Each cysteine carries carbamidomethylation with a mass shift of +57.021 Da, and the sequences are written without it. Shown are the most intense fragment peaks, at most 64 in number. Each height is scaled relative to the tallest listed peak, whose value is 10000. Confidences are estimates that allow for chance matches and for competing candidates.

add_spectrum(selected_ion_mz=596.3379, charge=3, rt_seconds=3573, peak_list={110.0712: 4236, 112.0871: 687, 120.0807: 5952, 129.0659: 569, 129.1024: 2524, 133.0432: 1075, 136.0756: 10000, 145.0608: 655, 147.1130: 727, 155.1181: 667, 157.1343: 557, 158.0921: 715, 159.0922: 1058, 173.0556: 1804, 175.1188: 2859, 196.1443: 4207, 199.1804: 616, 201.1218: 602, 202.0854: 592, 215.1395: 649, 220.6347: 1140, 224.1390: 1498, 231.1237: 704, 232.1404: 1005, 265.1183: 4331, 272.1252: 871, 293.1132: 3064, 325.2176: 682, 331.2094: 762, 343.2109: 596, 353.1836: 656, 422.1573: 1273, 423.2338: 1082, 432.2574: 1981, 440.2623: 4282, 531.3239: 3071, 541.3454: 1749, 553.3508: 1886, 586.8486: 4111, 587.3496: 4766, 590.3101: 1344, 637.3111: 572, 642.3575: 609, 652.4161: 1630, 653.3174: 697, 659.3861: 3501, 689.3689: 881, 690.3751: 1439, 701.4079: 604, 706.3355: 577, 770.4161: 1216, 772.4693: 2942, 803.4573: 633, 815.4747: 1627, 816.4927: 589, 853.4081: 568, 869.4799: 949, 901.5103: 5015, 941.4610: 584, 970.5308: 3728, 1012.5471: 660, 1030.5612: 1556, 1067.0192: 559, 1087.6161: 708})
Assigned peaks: 110.0712 (H immonium), 112.0871 (R-NH3 immonium), 136.0756 (Y immonium), 145.0608 (a1), 158.0921 (y1-NH3), 173.0556 (b1), 175.1188 (y1), 220.6347 (y4++), 272.1252 (b2), 343.2109 (y3), 353.1836 (b6++), 423.2338 (y4-NH3), 440.2623 (y4), 553.3508 (y5), 590.3101 (b5-H2O), 652.4161 (y6), 815.4747 (y7)
Top hit: (carb)-EVAKHPPAVYVLPPAR
Match confidence: strong
Molecular formula: C83H131N23O21
Bond coverage: 9 of 15
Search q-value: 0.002
Order not fixed by the main ion series: A3-P6, P7-V9, P14-A15

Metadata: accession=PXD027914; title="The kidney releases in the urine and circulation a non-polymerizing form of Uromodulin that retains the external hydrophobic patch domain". Species sampled: Homo sapiens. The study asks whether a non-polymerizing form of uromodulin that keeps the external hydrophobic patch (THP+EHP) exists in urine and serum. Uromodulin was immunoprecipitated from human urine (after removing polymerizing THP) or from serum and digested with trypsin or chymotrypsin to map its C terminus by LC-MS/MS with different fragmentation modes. Conditions of this sample: material: urine; method: Orbitrap Exploris 480, FAIMS 3 compensation voltages, 180 min gradient. The peptides come from proteins digested with trypsin. These are HCD spectra.